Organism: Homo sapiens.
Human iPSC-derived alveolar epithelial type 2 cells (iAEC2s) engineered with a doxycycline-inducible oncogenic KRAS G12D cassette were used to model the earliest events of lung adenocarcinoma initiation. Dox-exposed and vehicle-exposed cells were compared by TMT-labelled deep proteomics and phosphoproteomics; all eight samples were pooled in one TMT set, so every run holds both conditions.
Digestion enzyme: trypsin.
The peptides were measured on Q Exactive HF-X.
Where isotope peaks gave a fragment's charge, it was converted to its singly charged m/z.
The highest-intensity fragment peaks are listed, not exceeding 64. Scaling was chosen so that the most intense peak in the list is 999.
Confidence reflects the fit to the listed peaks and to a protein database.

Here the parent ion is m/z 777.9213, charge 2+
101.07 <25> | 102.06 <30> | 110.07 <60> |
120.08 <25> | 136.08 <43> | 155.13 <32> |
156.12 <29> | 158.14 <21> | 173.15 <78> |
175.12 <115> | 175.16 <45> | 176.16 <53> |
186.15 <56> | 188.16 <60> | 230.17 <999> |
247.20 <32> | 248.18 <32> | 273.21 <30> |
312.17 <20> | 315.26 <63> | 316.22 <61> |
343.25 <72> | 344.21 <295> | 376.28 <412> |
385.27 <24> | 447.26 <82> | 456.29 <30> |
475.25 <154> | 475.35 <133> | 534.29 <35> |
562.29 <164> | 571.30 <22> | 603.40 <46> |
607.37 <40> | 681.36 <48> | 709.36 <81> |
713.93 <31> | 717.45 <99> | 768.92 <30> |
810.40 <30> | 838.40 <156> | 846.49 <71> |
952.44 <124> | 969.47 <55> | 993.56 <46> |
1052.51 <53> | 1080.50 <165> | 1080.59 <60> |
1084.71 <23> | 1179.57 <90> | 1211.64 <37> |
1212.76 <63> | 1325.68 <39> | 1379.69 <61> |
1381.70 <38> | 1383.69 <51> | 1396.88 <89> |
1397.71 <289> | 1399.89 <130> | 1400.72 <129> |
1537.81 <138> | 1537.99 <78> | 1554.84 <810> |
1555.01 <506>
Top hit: [+229.1629]-NMSFENQVK[+229.1629] 99%
Mods: a TMT 6/10/11-plex tag on the N-terminus and a TMT 6/10/11-plex tag on K9; Molecular formula: C62[13C]8H113N15[15N]2O20S; Theoretical neutral mass: 1553.8278 Da; Precursor error: +0.2 ppm; Intensity explained: 62%; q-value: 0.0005; From protein: Intraflagellar transport protein 74 homolog (IFT74, Q96LB3); Residues: 221-229; Measured neutral mass: 1553.828 Da
Peak assignments:
m/z 101.07: Imm-Q
m/z 102.06: Imm-E
m/z 120.08: Imm-F
m/z 230.17: intact tag
m/z 316.22: a1
m/z 344.21: b1
m/z 376.28: y1
m/z 447.26: a2
m/z 475.25: b2
m/z 475.35: y2
m/z 534.29: a3
m/z 562.29: b3
m/z 603.40: y3
m/z 681.36: a4
m/z 709.36: b4
m/z 717.45: y4
m/z 768.92: p-H2O++
m/z 810.40: a5
m/z 838.40: b5
m/z 846.49: y5
m/z 952.44: b6
m/z 993.56: y6
m/z 1052.51: a7
m/z 1080.50: b7
m/z 1080.59: y7
m/z 1179.57: b8
m/z 1211.64: y8
m/z 1554.84: p